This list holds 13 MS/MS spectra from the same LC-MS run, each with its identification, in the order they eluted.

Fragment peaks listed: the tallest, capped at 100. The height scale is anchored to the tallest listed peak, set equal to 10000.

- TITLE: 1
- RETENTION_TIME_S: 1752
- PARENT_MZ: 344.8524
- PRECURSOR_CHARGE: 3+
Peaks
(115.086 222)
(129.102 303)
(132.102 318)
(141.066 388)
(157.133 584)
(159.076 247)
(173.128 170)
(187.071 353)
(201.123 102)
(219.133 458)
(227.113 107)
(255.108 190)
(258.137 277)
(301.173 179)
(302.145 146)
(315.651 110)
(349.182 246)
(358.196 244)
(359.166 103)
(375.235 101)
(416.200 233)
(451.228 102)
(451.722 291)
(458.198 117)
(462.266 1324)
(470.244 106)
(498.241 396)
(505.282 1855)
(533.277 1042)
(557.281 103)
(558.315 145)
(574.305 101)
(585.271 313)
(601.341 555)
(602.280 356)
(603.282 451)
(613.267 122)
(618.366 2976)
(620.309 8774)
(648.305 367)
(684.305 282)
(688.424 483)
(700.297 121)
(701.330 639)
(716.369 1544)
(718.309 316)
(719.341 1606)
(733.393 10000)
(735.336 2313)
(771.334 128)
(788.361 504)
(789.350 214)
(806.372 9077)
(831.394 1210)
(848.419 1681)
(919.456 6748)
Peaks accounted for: 132.102 y1 | 219.133 y2 | 375.235 y3 | 462.266 y4 | 618.366 y5 | 733.393 y6 | 848.419 y7 | 919.456 y8 | 451.228 b8++ | 201.123 y2-H2O | 601.341 y5-NH3 | 301.173 y5-NH3++ | 716.369 y6-NH3 | 358.196 y6-H2O++ | 831.394 y7-NH3 | 416.200 y7-NH3++ | 451.722 y8-NH3++ | 157.133 a2 | 159.076 internal AD-CO | 187.071 internal AD | 359.166 internal DRS | 458.198 internal ADDR
Likeliest peptide: LADDRSRSL (99%)
Elemental formula: C41H73N15O16; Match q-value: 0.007; Protein: Nuclear envelope integral membrane protein 2 (NEMP2, A6NFY4); Residues: 262-270

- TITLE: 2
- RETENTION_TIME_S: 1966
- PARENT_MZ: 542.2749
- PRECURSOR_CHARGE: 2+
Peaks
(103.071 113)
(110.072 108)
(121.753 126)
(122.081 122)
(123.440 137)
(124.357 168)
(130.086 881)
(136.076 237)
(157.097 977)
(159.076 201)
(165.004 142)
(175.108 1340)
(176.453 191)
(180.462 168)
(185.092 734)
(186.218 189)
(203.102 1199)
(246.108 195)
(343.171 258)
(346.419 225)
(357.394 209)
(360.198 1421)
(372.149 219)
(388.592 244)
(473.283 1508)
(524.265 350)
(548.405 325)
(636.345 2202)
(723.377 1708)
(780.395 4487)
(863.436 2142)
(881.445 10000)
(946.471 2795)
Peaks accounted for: 360.198 y3 | 473.283 y4 | 636.345 y5 | 723.377 y6 | 780.395 y7 | 881.445 y8 | 203.102 b2 | 343.171 y3-NH3 | 863.436 y8-H2O | 185.092 b2-H2O | 175.108 a2 | 159.076 internal TG | 246.108 internal TGS | 136.076 imm Y
Likeliest peptide: TTTGSYIANR (98%)
Elemental formula: C45H74N14O17; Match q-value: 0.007; Protein: Proteasome subunit beta type-6 (PSMB6, P28072); Residues: 54-63

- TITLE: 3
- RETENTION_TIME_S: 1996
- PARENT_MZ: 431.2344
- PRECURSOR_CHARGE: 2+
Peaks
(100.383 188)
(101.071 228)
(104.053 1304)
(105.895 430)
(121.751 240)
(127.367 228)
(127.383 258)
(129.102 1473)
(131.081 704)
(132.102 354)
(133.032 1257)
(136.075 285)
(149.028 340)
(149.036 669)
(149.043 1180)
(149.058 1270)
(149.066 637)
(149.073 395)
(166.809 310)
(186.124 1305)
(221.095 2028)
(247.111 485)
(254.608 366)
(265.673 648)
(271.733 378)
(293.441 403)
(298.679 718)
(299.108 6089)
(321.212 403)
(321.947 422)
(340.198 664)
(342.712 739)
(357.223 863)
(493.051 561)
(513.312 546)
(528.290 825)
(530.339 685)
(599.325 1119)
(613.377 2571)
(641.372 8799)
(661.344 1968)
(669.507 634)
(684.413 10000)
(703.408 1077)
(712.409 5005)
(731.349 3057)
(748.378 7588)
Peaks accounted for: 221.095 y2 | 661.344 y6 | 748.378 y7 | 357.223 b3 | 513.312 b5 | 641.372 b6 | 712.409 b7 | 731.349 y7-NH3 | 340.198 b3-NH3 | 613.377 a6 | 684.413 a7 | 101.071 imm Q | 104.053 imm M
Likeliest peptide: ISRVGQAM (95%)
Elemental formula: C35H64N12O11S; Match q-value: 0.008; Protein: Dolichyl-diphosphooligosaccharide--protein glycosyltransferase subunit STT3A (STT3A, P46977); Residues: 552-559

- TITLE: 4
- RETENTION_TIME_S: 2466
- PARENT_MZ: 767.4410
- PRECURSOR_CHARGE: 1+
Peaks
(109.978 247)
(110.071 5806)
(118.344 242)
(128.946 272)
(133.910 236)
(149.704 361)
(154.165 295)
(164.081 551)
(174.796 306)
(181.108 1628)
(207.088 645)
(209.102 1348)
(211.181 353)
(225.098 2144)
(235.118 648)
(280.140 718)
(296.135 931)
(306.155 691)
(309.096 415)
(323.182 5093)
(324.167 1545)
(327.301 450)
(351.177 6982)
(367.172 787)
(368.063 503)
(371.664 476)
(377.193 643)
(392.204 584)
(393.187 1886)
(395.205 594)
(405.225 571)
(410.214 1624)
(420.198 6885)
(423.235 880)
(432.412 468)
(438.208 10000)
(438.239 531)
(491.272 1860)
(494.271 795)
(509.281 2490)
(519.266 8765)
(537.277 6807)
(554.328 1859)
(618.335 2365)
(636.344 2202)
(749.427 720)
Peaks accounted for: 554.328 y5 | 351.177 b4 | 438.208 b5 | 537.277 b6 | 636.344 b7 | 420.198 b5-H2O | 519.266 b6-H2O | 618.335 b7-H2O | 323.182 a4 | 410.214 a5 | 509.281 a6 | 749.427 precursor-H2O | 181.108 internal AH-CO | 207.088 internal HS-H2O | 209.102 internal AH | 225.098 internal HS | 280.140 internal AAH | 296.135 internal AHS | 306.155 internal HSV-H2O | 324.167 internal HSV | 367.172 internal AAHS | 395.205 internal AHSV | 423.235 internal HSVV | 110.071 imm H
Likeliest peptide: AAAHSVVL (95%)
Elemental formula: C34H58N10O10; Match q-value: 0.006; Protein: Exocyst complex component 4 (EXOC4, Q96A65); Residues: 353-360

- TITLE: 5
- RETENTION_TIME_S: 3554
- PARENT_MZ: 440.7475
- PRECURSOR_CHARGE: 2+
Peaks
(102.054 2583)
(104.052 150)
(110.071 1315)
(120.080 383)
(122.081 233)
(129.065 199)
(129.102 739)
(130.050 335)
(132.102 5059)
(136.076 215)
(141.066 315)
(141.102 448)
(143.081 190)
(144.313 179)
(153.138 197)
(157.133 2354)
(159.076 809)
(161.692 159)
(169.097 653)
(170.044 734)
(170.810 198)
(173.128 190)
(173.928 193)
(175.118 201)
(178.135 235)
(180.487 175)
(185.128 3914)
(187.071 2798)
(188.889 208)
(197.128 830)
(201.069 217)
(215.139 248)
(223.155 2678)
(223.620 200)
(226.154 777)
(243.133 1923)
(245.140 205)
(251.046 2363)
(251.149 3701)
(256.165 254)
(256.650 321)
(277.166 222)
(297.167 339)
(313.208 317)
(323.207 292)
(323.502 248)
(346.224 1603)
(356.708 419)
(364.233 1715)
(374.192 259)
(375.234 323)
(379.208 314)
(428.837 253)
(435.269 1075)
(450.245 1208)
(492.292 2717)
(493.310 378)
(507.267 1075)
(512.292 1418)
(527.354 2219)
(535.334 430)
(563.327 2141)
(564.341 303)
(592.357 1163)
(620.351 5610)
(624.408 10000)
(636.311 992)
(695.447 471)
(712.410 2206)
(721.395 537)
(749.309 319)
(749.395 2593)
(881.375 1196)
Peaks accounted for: 132.102 y1 | 251.149 b2 | 364.233 b3 | 435.269 b4 | 492.292 b5 | 563.327 b6 | 620.351 b7 | 749.395 b8 | 243.133 y2-H2O | 346.224 b3-H2O | 223.155 a2 | 535.334 a6 | 592.357 a7 | 721.395 a8 | 102.054 imm E | 110.071 imm H
Likeliest peptide: HIIAGAGEL (95%)
Elemental formula: C39H65N11O12; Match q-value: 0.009; Protein: Elongation factor 2 (EEF2, P13639); Residues: 544-552

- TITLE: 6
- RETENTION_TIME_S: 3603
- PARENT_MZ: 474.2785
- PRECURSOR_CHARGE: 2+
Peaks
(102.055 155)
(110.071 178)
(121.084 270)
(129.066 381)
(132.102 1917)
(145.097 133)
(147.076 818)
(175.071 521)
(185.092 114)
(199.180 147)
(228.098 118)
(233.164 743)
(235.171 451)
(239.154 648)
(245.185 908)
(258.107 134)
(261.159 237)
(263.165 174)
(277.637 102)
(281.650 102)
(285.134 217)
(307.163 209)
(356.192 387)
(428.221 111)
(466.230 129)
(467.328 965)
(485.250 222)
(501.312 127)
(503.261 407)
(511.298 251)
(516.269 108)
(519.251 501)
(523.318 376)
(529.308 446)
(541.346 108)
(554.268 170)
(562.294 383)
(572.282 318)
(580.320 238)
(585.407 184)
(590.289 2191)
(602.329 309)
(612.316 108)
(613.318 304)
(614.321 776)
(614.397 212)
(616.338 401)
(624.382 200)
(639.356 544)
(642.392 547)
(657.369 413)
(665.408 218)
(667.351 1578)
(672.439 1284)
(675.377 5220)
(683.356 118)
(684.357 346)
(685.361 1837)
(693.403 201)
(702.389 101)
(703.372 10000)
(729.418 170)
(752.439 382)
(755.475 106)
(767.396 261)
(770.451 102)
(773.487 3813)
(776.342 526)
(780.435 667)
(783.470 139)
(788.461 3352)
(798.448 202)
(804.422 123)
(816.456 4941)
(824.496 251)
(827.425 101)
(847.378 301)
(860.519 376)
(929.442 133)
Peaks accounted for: 132.102 y1 | 245.185 y2 | 585.407 y5 | 672.439 y6 | 773.487 y7 | 860.519 y8 | 175.071 b2 | 519.251 b5 | 590.289 b6 | 703.372 b7 | 816.456 b8 | 755.475 y7-H2O | 258.107 b3-H2O | 572.282 b6-H2O | 685.361 b7-H2O | 798.448 b8-H2O | 147.076 a2 | 562.294 a6 | 675.377 a7 | 788.461 a8
Likeliest peptide: SSTSRALIL (99%)
Elemental formula: C40H74N12O14; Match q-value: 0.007; Protein: Myb-related protein A (MYBL1, P10243); Residues: 744-752

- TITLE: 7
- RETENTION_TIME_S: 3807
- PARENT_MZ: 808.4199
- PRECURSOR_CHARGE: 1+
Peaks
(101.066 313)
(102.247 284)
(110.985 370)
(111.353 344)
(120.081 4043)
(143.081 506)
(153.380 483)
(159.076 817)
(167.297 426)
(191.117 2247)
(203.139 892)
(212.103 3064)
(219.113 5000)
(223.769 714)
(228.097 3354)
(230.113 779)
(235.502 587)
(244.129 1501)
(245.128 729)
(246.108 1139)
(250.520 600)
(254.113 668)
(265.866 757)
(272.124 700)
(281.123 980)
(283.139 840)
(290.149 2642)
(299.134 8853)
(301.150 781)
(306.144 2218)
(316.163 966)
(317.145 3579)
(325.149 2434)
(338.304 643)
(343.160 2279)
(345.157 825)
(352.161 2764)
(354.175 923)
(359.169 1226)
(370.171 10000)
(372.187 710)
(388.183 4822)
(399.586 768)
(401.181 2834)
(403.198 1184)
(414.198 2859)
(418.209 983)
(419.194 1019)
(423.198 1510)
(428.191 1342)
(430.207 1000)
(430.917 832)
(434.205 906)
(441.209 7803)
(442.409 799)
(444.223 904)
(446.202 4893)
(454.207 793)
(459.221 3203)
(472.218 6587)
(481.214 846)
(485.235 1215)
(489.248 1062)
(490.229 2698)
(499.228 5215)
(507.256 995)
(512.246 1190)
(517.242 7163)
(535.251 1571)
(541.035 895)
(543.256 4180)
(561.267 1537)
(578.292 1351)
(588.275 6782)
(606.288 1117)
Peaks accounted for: 203.139 y2 | 159.076 b2 | 230.113 b3 | 317.145 b4 | 388.183 b5 | 535.251 b6 | 606.288 b7 | 299.134 b4-H2O | 370.171 b5-H2O | 517.242 b6-H2O | 588.275 b7-H2O | 507.256 a6 | 578.292 a7 | 290.149 internal AFA | 301.150 internal AASA | 306.144 internal SAF | 120.081 imm F
Likeliest peptide: SAASAFAIA (95%)
Elemental formula: C36H57N9O12; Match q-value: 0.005; Protein: Ras-specific guanine nucleotide-releasing factor 1 (RASGRF1, Q13972); Residues: 901-909

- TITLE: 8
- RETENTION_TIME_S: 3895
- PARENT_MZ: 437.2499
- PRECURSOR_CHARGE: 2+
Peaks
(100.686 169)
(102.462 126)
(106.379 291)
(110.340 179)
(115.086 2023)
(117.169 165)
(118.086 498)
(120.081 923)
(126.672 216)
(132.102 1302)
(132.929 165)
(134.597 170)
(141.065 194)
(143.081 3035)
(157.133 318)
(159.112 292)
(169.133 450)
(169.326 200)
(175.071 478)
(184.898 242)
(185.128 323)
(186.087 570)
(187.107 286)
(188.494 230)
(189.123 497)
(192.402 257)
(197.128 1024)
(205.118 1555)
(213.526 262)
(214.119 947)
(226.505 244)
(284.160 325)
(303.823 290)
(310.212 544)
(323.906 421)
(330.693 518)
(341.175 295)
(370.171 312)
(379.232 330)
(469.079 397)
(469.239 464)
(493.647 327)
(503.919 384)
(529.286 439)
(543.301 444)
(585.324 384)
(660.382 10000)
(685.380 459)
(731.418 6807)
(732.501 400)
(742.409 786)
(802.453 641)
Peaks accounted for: 132.102 y1 | 189.123 y2 | 660.382 y6 | 330.693 y6++ | 731.418 y7 | 802.453 y8 | 143.081 b2 | 214.119 b3 | 685.380 b7 | 115.086 a2 | 529.286 internal PRAFG | 120.081 imm F
Likeliest peptide: AAAPRAFGL (90%)
Elemental formula: C40H64N12O10; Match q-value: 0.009; Protein: Condensin-2 complex subunit G2 (NCAPG2, Q86XI2); Residues: 816-824

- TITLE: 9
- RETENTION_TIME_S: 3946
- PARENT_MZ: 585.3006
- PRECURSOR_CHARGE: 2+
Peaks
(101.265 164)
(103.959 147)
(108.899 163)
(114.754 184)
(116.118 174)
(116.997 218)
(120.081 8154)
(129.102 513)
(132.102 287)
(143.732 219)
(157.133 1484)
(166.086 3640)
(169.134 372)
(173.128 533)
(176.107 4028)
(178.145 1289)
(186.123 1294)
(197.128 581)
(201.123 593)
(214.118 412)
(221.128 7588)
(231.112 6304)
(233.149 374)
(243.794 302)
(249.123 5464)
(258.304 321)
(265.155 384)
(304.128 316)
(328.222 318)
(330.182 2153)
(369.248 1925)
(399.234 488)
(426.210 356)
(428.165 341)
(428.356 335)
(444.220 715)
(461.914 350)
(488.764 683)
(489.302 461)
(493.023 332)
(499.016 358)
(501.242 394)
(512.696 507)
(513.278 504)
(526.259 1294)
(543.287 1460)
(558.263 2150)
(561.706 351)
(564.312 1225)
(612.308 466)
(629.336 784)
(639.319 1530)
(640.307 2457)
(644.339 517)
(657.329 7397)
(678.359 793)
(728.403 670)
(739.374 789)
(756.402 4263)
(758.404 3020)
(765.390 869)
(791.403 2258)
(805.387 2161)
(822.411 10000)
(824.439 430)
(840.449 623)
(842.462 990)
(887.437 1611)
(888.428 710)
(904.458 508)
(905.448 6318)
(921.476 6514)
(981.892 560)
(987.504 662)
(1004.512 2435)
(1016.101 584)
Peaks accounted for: 166.086 y1 | 265.155 y2 | 564.312 y5 | 678.359 y6 | 765.390 y7 | 822.411 y8 | 921.476 y9 | 249.123 b2 | 791.403 b8 | 905.448 b9 | 1004.512 b10 | 805.387 y8-NH3 | 904.458 y9-NH3 | 231.112 b2-H2O | 330.182 b3-H2O | 887.437 b9-H2O | 888.428 b9-NH3 | 444.220 b9-H2O++ | 221.128 a2 | 173.128 internal TV-CO | 186.123 internal GK | 201.123 internal TV | 214.118 internal NV | 399.234 internal GKNV | 120.081 imm F
Likeliest peptide: FTVGSNGKNVF (99%)
Elemental formula: C53H80N14O16; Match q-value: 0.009; Protein: Nuclear pore complex protein Nup153 (NUP153, P49790); Residues: 1445-1455

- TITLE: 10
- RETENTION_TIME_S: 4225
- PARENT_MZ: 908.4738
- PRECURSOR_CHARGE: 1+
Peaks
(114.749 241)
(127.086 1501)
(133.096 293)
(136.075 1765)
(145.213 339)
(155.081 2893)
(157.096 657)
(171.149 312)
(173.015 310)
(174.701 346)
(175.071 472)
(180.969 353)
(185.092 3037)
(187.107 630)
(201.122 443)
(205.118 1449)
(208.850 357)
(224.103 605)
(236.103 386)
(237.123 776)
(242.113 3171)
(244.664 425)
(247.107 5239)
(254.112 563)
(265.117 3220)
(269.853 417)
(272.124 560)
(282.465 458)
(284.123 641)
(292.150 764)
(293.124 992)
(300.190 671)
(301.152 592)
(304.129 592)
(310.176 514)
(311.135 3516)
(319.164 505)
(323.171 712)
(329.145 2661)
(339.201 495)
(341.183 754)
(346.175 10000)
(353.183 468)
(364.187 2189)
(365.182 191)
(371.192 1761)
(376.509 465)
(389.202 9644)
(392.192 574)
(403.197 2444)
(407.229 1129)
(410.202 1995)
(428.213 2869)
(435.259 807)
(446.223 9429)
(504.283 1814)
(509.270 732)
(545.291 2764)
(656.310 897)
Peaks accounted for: 205.118 y2 | 292.150 y3 | 389.202 y4 | 446.223 y5 | 545.291 y6 | 265.117 b2 | 364.187 b3 | 187.107 y2-H2O | 371.192 y4-H2O | 428.213 y5-H2O | 237.123 a2 | 224.103 internal GPS-H2O | 242.113 internal GPS | 254.112 internal PSS-H2O | 272.124 internal PSS | 300.190 internal TVV | 329.145 internal GPSS | 341.183 internal VGPS | 136.075 imm Y
Likeliest peptide: YTVVGPSSV (98%)
Elemental formula: C41H65N9O14; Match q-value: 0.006; Protein: POU domain class 2-associating factor 1 (POU2AF1, Q16633); Residues: 131-139

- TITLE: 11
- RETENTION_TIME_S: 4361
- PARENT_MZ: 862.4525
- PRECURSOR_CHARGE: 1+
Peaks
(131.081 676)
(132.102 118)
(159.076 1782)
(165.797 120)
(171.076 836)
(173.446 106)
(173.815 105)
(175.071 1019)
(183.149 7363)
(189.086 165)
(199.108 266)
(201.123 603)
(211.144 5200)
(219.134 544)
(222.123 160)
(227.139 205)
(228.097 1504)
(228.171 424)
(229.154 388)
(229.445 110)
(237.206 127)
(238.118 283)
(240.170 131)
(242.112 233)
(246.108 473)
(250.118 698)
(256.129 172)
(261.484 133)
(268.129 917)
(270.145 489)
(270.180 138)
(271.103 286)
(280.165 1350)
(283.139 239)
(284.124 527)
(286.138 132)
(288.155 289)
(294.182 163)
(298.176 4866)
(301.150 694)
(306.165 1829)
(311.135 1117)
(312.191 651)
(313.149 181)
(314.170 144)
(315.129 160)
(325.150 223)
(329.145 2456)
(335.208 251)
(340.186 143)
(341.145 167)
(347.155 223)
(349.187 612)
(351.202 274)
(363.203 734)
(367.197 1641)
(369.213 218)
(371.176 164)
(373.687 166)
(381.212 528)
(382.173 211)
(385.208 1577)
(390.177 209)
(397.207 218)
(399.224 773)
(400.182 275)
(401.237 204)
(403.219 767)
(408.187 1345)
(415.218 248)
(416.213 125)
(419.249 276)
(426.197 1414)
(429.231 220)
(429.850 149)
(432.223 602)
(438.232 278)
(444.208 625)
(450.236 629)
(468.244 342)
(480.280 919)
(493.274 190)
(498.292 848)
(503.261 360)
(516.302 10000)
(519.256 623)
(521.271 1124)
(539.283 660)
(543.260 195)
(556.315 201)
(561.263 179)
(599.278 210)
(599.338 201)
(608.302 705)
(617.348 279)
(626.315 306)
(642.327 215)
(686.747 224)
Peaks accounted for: 132.102 y1 | 219.134 y2 | 306.165 y3 | 419.249 y4 | 516.302 y5 | 617.348 y6 | 159.076 b2 | 246.108 b3 | 347.155 b4 | 444.208 b5 | 201.123 y2-H2O | 288.155 y3-H2O | 401.237 y4-H2O | 498.292 y5-H2O | 599.338 y6-H2O | 329.145 b4-H2O | 426.197 b5-H2O | 539.283 b6-H2O | 626.315 b7-H2O | 131.081 a2 | 416.213 a5 | 268.129 internal STP-H2O | 280.165 internal PIS-H2O | 286.138 internal STP | 294.182 internal TPI-H2O | 298.176 internal PIS | 312.191 internal TPI | 385.208 internal PISS | 399.224 internal STPI
Likeliest peptide: SASTPISSL (90%) or ASSTPLSLS (10%)
Elemental formula: C36H63N9O15; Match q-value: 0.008; Protein: AFG1-like ATPase (AFG1L, Q8WV93); Residues: 407-415

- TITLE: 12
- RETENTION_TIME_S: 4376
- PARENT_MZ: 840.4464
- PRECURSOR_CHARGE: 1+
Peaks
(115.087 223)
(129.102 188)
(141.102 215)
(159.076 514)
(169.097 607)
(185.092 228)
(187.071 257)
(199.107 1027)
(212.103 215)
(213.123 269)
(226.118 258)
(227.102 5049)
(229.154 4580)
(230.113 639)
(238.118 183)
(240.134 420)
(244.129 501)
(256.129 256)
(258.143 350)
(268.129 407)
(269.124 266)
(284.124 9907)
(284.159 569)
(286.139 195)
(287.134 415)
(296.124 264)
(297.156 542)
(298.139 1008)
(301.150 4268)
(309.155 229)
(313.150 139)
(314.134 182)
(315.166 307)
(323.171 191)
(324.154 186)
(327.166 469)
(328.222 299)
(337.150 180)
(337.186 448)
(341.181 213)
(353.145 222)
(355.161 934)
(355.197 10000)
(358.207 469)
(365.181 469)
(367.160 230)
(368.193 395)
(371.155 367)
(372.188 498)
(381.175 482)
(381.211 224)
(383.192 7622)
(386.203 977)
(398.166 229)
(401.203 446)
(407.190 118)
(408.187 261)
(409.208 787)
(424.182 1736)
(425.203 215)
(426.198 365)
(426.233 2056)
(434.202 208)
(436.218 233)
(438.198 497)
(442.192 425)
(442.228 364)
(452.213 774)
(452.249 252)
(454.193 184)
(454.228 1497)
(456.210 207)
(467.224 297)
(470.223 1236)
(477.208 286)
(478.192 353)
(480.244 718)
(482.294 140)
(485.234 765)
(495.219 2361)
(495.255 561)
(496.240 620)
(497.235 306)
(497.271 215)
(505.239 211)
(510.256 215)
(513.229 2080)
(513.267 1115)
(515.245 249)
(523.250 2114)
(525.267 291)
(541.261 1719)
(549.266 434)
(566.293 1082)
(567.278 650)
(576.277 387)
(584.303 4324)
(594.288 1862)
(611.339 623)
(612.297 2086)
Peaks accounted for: 229.154 y2 | 328.222 y3 | 611.339 y6 | 159.076 b2 | 230.113 b3 | 327.166 b4 | 456.210 b5 | 513.229 b6 | 612.297 b7 | 309.155 b4-H2O | 438.198 b5-H2O | 495.219 b6-H2O | 594.288 b7-H2O | 485.234 a6 | 584.303 a7
Likeliest peptide: SAAPEGVPL (90%)
Elemental formula: C37H61N9O13; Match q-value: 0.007; Protein: WD repeat-containing protein 54 (WDR54, Q9H977); Residues: 46-54

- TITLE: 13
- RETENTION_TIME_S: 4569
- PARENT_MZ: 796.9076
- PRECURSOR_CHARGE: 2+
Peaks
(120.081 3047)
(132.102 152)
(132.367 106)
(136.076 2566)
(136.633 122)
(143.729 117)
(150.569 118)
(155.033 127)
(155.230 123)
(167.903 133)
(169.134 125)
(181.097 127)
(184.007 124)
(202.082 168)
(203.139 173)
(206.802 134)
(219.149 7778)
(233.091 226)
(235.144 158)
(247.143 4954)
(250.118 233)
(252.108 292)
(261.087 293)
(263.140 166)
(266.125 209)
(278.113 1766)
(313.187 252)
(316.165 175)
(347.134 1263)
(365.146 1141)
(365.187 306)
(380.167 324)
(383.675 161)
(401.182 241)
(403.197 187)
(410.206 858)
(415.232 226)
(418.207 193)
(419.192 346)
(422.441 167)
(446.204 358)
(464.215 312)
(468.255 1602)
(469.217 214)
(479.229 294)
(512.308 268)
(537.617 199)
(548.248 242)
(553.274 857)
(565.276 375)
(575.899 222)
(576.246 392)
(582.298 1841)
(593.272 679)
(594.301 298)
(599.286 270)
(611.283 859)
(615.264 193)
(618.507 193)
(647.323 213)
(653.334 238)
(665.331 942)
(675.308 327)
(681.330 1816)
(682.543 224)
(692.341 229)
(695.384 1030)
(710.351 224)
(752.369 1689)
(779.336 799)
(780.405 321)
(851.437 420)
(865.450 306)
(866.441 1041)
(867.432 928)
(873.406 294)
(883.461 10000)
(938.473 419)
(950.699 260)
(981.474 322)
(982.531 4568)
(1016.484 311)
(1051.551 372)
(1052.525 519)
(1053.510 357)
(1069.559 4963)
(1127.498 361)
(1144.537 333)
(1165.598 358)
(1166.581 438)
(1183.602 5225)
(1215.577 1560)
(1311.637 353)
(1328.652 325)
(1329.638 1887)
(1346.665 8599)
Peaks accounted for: 132.102 y1 | 203.139 y2 | 468.255 y4 | 582.298 y5 | 695.384 y6 | 883.461 y8 | 982.531 y9 | 1069.559 y10 | 1183.602 y11 | 1346.665 y12 | 247.143 b2 | 410.206 b3 | 611.283 b5 | 710.351 b6 | 313.187 y3-H2O | 565.276 y5-NH3 | 865.450 y8-H2O | 866.441 y8-NH3 | 1051.551 y10-H2O | 1052.525 y10-NH3 | 1165.598 y11-H2O | 1166.581 y11-NH3 | 1328.652 y12-H2O | 1329.638 y12-NH3 | 593.272 b5-H2O | 692.341 b6-H2O | 219.149 a2 | 202.082 internal NS | 235.144 internal VY-CO | 250.118 internal YN-CO | 252.108 internal NH | 263.140 internal VY | 266.125 internal HQ | 278.113 internal YN | 347.134 internal YNS-H2O | 365.146 internal YNS | 380.167 internal NHQ | 464.215 internal VYNS | 120.081 imm F | 136.076 imm Y
Likeliest peptide: FVYNSVSTINHQAL (99%)
Elemental formula: C72H109N19O22; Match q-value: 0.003; Protein: Guanylate-binding protein 4 (GBP4, Q96PP9); Residues: 141-154

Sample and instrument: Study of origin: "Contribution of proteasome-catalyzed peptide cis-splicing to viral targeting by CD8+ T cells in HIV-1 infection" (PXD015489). Sample organism: Homo sapiens. Conditions of this sample: strain: CD4.221 HLA-C*03:03 transfectant; material: B cell line cells; treatment: HIV-1 NL4-3 infection; extract: HLA class I-bound peptides (W6/32 immunoprecipitation). Enzyme: none (no digestion step). Recorded on Orbitrap Fusion Lumos.